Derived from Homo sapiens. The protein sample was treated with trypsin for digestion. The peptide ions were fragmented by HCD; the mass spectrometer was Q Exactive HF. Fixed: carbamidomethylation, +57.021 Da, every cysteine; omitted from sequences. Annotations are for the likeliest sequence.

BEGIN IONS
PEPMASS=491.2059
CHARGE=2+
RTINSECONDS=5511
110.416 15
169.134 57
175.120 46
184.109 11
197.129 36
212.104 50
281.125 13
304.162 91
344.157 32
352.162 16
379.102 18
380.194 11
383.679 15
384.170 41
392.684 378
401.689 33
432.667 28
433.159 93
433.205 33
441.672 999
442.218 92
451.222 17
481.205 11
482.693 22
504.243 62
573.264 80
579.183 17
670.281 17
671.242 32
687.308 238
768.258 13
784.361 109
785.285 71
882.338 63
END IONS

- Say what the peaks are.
  169.13: a2, 175.12: y1, 184.11: int(PN-CO), 197.13: b2, 212.10: int(PN), 304.16: y2, 344.16: y6-H3PO4²⁺, 379.10: int(PNS[+79.9663]), 380.19: b4-H3PO4, 392.68: y7-H3PO4²⁺, 432.67: y7-H2O²⁺, 433.16: y7-NH3²⁺, 433.21: y3, 441.67: y7²⁺, 442.22: prec-H3PO4²⁺, 482.69: prec-NH3²⁺, 504.24: y4, 573.26: y5-H3PO4, 579.18: int(PNS[+79.9663]AE), 671.24: y5, 687.31: y6-H3PO4, 768.26: y6-NH3, 784.36: y7-H3PO4, 785.29: y6, 882.34: y7

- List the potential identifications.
  VPNS[+79.9663]AEER 0.99